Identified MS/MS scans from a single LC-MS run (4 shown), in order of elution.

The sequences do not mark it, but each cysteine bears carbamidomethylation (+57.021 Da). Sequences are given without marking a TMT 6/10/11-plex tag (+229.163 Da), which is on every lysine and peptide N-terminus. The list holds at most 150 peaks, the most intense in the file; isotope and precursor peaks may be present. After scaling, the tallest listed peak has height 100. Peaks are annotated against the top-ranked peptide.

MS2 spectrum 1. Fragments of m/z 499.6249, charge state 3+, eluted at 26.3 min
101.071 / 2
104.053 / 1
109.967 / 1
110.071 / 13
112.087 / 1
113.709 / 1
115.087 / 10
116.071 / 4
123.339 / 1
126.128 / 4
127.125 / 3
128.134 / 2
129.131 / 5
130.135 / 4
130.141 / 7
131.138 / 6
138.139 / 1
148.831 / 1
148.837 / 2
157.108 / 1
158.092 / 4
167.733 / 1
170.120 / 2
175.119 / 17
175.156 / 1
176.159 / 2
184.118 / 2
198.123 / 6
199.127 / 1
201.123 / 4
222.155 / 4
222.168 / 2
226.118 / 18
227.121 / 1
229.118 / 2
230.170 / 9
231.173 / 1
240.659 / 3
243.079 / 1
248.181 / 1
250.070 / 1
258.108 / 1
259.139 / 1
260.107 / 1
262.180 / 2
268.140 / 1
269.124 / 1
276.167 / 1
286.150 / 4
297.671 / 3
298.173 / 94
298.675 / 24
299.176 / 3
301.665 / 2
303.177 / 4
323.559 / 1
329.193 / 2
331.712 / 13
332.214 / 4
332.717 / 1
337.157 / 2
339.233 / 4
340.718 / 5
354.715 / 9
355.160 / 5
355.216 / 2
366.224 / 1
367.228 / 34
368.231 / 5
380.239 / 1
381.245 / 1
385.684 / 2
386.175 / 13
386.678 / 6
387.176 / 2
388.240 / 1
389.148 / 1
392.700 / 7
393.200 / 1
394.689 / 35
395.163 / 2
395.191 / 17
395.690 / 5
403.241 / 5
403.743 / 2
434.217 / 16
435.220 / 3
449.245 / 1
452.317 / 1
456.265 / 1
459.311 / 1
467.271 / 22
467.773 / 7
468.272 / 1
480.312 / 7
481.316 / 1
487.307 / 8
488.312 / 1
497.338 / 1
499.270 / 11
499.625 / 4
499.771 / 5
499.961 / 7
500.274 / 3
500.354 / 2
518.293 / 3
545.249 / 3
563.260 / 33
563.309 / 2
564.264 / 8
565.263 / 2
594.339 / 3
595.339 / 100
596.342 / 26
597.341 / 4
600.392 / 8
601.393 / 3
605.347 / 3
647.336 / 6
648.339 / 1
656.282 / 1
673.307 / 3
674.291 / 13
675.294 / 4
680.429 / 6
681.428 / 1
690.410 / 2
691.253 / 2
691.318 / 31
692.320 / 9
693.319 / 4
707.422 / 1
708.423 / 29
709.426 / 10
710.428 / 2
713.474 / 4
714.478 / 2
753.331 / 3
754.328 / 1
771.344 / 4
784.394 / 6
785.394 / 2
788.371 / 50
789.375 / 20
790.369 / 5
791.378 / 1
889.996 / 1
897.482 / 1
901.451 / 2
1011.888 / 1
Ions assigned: immonium H (110.071) | immonium R-NH3 (112.087) | reporter (126.128) | reporter (127.125) | reporter (128.134) | reporter (129.131) | reporter (130.135) | reporter (130.141) | reporter (131.138) | y1-H2O (157.108) | y1-NH3 (158.092) | y1 (175.119) | whole tag (230.170) | whole tag isotope (231.173) | y2-NH3 (259.139) | y2 (276.167) | b2 (388.240) | y6++ (392.700) | y6++ isotope (393.200) | y7++ (449.245) | a3 (459.311) | b3 (487.307) | b3 isotope (488.312) | precursor+++ (499.625) | precursor+++ isotope (499.961) | y4 (518.293) | b4 (600.392) | b4 isotope (601.393) | y5 (647.336) | y5 isotope (648.339) | b5 (713.474) | b5 isotope (714.478) | y6 (784.394) | y6 isotope (785.394) | y7 (897.482)
Call: SAVILHEEITR
Estimated confidence: fairly high, 90%
Formula: C63[13C]4H114N17[15N]O20 | Precursor mass error: -2.2 ppm | Intensity explained: 15%
Likely co-fragmented peptide: HIDLPQEMQR, charge 3, m/z 499.27; its peaks: y2 (303.177) | y3 (434.217) | b2 (480.312) | y4 (563.260) | b3 (595.339) | y5 (691.318) | b4 (708.423) | y6 (788.371) | y7 (901.451)

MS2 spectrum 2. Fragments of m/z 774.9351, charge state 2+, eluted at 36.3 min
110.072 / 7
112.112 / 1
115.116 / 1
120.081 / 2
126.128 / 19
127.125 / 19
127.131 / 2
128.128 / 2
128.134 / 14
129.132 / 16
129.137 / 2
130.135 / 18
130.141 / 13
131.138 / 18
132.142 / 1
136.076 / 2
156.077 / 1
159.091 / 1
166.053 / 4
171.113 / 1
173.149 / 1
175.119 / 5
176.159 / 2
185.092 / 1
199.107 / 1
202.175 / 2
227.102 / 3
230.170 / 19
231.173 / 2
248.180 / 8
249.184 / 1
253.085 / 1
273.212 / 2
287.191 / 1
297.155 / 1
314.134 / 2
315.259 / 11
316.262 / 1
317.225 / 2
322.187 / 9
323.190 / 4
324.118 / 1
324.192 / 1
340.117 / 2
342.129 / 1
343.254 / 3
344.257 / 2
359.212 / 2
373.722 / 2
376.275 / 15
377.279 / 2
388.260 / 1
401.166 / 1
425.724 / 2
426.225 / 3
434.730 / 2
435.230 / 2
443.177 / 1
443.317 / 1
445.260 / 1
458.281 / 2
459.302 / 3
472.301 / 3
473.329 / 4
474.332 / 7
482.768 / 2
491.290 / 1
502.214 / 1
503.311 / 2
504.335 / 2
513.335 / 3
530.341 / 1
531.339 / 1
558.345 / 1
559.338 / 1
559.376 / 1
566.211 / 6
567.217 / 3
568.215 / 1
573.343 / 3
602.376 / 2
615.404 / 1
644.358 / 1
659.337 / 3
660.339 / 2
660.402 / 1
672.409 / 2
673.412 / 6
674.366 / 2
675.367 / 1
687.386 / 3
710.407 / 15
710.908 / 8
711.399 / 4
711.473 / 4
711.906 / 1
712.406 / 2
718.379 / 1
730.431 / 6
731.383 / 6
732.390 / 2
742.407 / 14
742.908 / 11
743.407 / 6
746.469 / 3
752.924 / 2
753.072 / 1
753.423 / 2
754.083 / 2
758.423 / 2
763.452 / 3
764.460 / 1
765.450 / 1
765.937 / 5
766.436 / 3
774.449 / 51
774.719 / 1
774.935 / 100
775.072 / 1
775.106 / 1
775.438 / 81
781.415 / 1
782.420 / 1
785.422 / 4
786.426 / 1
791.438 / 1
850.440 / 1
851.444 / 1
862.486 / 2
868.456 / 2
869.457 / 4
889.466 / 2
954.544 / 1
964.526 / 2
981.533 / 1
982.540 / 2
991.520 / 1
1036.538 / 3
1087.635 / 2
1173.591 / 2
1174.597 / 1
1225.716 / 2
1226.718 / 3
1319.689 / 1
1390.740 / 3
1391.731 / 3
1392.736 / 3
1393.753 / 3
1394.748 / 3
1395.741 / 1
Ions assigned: immonium H (110.072) | immonium F (120.081) | reporter (126.128) | reporter (127.125) | reporter (127.131) | reporter (128.128) | reporter (128.134) | reporter (129.132) | reporter (129.137) | reporter (130.135) | reporter (130.141) | reporter (131.138) | reporter isotope (132.142) | whole tag (230.170) | whole tag isotope (231.173) | b1 (287.191) | y1 (376.275) | y1 isotope (377.279) | b3 (445.260) | y2 (513.335) | b4 (558.345) | y3 (660.402) | b5 (687.386) | a6 (730.431) | b6 (758.423) | precursor++ (774.935) | precursor++ isotope (775.438) | y4 (791.438) | y5 (862.486) | b7 (889.466) | y6 (991.520) | b8 (1036.538) | b9 (1173.591) | b9 isotope (1174.597)
Call: GGTIEAMFHK
Estimated confidence: high, 99%
Formula: C64[13C]8H115N15[15N]2O18S | Precursor mass error: +1.3 ppm | Intensity explained: 52%

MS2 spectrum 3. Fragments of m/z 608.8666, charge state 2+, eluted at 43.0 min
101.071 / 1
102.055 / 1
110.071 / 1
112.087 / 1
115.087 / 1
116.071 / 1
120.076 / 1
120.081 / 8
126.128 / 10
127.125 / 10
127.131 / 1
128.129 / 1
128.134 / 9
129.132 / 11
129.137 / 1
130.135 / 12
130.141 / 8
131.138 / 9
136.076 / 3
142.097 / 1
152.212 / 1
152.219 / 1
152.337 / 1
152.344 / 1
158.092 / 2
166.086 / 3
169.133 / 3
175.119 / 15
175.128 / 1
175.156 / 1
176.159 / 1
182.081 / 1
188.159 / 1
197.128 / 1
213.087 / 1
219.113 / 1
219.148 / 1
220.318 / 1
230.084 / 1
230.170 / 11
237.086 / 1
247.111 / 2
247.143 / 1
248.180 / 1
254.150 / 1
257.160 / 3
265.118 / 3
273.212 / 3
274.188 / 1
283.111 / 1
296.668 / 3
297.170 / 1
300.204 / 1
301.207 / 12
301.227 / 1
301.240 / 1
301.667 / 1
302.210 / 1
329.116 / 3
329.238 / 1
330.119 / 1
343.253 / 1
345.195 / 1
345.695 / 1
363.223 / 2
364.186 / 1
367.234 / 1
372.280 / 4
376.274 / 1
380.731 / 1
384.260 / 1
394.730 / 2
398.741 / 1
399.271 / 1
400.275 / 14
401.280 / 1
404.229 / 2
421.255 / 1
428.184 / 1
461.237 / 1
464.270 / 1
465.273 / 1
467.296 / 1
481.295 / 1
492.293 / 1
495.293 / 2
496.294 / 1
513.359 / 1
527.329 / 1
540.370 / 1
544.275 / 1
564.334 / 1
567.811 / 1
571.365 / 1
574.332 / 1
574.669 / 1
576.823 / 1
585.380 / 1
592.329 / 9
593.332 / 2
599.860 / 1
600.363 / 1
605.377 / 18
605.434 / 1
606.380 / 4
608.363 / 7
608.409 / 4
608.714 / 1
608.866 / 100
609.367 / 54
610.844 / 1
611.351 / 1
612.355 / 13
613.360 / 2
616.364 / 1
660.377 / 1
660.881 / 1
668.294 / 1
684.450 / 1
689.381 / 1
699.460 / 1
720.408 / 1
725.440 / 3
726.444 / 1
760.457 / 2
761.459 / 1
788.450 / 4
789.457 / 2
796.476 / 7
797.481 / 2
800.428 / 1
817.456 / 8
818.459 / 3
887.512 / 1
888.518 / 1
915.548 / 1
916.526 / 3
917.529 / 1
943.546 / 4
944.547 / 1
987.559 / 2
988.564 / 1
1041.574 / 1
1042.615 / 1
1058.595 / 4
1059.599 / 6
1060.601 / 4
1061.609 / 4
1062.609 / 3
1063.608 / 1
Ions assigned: immonium R-NH3 (112.087) | immonium F (120.081) | reporter (126.128) | reporter (127.125) | reporter (127.131) | reporter (128.129) | reporter (128.134) | reporter (129.132) | reporter (129.137) | reporter (130.135) | reporter (130.141) | reporter (131.138) | y1-NH3 (158.092) | int VP-CO (169.133) | y1 (175.119) | int VP (197.128) | int PD (213.087) | int AF (219.113) | int FV-CO (219.148) | whole tag (230.170) | int FV (247.143) | y2-NH3 (257.160) | a1 (273.212) | y2 (274.188) | b1 (301.207) | a2 (372.280) | b2 (400.275) | b2 isotope (401.280) | y3-NH3 (404.229) | y3 (421.255) | y4 (492.293) | int PDLAF (544.275) | precursor-H2O++ (599.860) | precursor-H2O++ isotope (600.363) | y5 (605.377) | y5 isotope (606.380) | precursor++ (608.866) | precursor++ isotope (609.367) | b4 (612.355) | b4 isotope (613.360) | y6 (720.408) | b5 (725.440) | b5 isotope (726.444) | b6 (796.476) | b6 isotope (797.481) | y7-NH3 (800.428) | y7 (817.456) | y7 isotope (818.459) | a7 (915.548) | y8 (916.526) | y8 isotope (917.529) | b7 (943.546) | b7 isotope (944.547) | b8 (1042.615)
Call: AVPDLAFVR
Estimated confidence: high, 99%
Formula: C54[13C]4H94N13[15N]O14 | Precursor mass error: +0.7 ppm | Intensity explained: 75%

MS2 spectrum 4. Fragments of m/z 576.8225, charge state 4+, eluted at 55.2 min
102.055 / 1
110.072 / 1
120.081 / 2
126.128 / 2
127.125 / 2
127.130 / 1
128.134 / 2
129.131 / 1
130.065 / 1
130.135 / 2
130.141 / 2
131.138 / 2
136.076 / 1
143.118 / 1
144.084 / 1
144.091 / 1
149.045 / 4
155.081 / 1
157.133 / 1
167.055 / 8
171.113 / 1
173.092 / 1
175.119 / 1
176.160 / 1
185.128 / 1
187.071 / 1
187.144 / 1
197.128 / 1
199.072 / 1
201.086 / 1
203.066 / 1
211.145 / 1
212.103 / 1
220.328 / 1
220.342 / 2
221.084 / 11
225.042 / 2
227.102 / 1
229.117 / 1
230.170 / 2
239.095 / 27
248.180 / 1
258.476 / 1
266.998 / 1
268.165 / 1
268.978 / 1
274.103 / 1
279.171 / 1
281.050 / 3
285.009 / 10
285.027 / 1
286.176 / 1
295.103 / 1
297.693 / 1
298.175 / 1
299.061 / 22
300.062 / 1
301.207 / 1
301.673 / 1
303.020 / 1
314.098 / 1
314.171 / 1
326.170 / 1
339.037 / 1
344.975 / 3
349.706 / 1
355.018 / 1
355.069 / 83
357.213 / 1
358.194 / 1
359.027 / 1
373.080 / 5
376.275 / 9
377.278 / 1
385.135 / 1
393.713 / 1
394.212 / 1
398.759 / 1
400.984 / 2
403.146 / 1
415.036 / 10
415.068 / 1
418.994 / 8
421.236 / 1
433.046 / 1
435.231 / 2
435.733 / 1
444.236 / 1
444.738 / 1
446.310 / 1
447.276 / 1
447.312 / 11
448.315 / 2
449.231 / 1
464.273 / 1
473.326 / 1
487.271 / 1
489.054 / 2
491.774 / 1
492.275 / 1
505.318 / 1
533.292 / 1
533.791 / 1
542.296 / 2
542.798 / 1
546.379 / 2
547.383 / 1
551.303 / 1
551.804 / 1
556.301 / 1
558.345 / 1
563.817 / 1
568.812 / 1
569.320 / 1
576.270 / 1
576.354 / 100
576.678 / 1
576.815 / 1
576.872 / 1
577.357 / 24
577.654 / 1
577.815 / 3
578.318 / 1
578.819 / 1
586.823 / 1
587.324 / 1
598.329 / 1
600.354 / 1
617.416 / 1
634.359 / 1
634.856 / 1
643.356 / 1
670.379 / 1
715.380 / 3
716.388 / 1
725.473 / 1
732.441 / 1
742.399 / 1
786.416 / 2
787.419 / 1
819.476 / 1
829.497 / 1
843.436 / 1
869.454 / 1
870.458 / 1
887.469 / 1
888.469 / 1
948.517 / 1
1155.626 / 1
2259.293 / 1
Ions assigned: immonium E (102.055) | reporter (126.128) | reporter (127.125) | reporter (127.130) | reporter (128.134) | reporter (129.131) | reporter (130.135) | reporter (130.141) | reporter (131.138) | whole tag (230.170) | b1 (301.207) | y1 (376.275) | y1 isotope (377.278) | y2 (447.312) | y2 isotope (448.315) | b3 (487.271) | y3 (546.379) | y3 isotope (547.383) | b4 (600.354) | y4 (617.416) | b5 (715.380) | b5 isotope (716.388) | y5 (732.441) | b6 (786.416) | b6 isotope (787.419) | y6 (819.476) | b7-H2O (869.454) | b7-H2O isotope (870.458) | b7 (887.469) | b7 isotope (888.469) | y7 (948.517)
Call: AADLDATLTALAESDAVAK
Estimated confidence: fairly high, 90%
Formula: C94[13C]8H172N22[15N]2O35 | Precursor mass error: -0.7 ppm | Intensity explained: 13%

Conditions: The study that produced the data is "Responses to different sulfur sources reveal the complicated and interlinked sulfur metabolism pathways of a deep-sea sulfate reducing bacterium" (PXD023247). Material from Oceanidesulfovibrio marinus was analysed. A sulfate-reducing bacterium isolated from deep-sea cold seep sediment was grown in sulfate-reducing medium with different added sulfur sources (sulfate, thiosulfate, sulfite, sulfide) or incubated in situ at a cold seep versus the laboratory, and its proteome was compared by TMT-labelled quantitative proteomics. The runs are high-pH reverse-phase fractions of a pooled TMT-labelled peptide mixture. Experimental condition: run type: fraction series; strain: CS1; material: cells. Protein digestion was performed with trypsin. Acquisition: HCD on Q Exactive Plus.